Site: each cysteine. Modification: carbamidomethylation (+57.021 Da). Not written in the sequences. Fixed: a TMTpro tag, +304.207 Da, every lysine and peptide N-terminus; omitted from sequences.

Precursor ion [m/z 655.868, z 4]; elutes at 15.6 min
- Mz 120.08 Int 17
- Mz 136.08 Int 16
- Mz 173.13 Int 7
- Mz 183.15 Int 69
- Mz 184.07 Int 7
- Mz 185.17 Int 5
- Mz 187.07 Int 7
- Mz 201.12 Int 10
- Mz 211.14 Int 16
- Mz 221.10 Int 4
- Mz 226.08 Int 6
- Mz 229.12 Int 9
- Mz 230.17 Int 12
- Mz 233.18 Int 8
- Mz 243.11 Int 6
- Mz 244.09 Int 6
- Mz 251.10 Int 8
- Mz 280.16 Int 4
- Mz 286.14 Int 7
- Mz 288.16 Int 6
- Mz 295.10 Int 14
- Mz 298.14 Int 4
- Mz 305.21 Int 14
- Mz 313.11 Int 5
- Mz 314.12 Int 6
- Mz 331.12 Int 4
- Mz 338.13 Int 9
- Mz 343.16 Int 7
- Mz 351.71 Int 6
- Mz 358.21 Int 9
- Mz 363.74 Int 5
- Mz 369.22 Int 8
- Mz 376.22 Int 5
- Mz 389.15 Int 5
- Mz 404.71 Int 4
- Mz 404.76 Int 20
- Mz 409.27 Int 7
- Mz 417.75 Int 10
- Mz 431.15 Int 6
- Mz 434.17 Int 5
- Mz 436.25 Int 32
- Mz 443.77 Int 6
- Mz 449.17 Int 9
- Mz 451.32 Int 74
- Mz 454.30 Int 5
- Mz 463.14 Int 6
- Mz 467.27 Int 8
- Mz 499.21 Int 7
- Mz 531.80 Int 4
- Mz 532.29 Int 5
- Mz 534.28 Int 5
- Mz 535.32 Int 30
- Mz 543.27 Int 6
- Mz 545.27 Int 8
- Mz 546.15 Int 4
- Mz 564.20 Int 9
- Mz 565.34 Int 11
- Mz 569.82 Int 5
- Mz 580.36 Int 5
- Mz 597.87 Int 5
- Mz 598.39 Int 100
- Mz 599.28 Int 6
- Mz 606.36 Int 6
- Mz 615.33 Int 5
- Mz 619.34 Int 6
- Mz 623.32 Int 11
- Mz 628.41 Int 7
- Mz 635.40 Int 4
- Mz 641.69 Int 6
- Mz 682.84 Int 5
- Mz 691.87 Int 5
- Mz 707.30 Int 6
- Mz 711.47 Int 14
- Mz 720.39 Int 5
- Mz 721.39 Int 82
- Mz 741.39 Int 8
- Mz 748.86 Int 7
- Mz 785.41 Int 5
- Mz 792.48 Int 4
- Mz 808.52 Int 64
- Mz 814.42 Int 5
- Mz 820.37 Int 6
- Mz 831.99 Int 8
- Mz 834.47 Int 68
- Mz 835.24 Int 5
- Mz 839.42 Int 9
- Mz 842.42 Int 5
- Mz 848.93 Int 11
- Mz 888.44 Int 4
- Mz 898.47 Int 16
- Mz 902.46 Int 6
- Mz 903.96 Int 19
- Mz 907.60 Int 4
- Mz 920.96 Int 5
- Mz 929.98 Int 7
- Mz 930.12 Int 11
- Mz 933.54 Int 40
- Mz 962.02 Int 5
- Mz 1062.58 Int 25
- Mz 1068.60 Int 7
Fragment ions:
451.32	y1
598.39	y2
711.47	y3
808.52	y4
404.76	y4++
907.60	y5
454.30	y5++
597.87	y8++
436.25	b1
535.32	b2
606.36	b3
721.39	b4
834.47	b5
933.54	b6
1062.58	b7
173.13	internal-SI-CO
183.15	internal-PI-CO
187.07	internal-AD
201.12	internal-SI
211.14	internal-PI
226.08	internal-EN-H2O
244.09	internal-EN
251.10	internal-SY
286.14	internal-VAD
288.16	internal-SIS
313.11	internal-ENS-H2O
331.12	internal-ENS
338.13	internal-SYS
343.16	internal-VEN
358.21	internal-PIF
120.08	imm(F)
136.08	imm(Y)
305.21	whole tag
Candidates:
1. MVADLVENSYSISVPIFK: 0.99
Modified residues: only the fixed ones
Elemental formula: C108[13C]14H196N22[15N]4O34S
Calculated mass: 2619.4479 Da
Bond coverage: 13 of 17
Source protein: Vigilin (HDLBP, Q00341)
Position in protein: 573-590
Species: Homo sapiens
Order not fixed by the main ion series: N8-Y10, S11-S13

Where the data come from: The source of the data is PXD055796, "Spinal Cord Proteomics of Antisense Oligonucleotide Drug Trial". The biological source of the sample is Homo sapiens. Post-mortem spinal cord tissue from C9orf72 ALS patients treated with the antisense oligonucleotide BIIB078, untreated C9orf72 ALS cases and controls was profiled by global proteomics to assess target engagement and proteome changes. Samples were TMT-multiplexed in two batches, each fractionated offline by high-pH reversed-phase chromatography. Conditions of this sample: run type: fraction series; material: spinal cord tissue; extract: high-pH reversed-phase peptide fraction; fraction: 23. Protease: trypsin. Note that the data were acquired on Orbitrap Astral with HCD fragmentation.